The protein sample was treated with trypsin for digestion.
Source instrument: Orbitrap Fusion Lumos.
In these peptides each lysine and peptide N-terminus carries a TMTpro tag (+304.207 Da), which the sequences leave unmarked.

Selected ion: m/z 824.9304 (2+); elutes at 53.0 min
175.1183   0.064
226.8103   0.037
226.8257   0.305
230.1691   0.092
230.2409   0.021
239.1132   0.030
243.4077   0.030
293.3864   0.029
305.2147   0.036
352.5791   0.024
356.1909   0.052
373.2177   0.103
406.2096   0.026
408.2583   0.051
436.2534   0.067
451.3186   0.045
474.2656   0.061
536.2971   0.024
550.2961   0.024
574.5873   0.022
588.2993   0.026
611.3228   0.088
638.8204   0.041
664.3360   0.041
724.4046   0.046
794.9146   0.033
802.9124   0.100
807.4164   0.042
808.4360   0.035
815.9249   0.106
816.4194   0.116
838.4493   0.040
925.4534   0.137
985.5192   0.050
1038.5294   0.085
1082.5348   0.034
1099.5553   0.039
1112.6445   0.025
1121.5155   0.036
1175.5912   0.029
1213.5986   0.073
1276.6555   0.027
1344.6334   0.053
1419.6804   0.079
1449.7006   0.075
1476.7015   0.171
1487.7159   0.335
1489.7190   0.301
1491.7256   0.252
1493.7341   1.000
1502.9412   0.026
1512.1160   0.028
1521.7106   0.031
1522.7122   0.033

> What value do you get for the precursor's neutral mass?
The calculation (m/z − 1.00728) × 2 returns 1647.846 Da.

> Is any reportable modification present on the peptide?
Negative.

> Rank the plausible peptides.
#1 MNNFNLHTPTR | confident

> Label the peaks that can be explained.
ion	m/z
y1	175.1183
cleaved tag	305.2147
y3-NH3	356.1909
y3	373.2177
a1	408.2583
b1	436.2534
y4	474.2656
b2	550.2961
b7 2+	588.2993
y5	611.3228
b8 2+	638.8204
b3	664.3360
y6	724.4046
prec-H2O 2+	815.9249
prec-NH3 2+	816.4194
y7	838.4493
b5	925.4534
y8	985.5192
b6	1038.5294
y9-NH3	1082.5348
y9	1099.5553
b7	1175.5912
y10	1213.5986

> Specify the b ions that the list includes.
b1, b2, b3, b5, b6, b7 and b8.

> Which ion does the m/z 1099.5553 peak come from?
The ion y9 gives the peak at m/z 1099.5553; it corresponds to the last 9 residues (NFNLHTPTR), charge 1+.

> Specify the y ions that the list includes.
y1, y3, y4, y5, y6, y7, y8, y9 and y10.

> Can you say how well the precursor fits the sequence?
m/z (calc) = 824.9311; error = -0.8 ppm.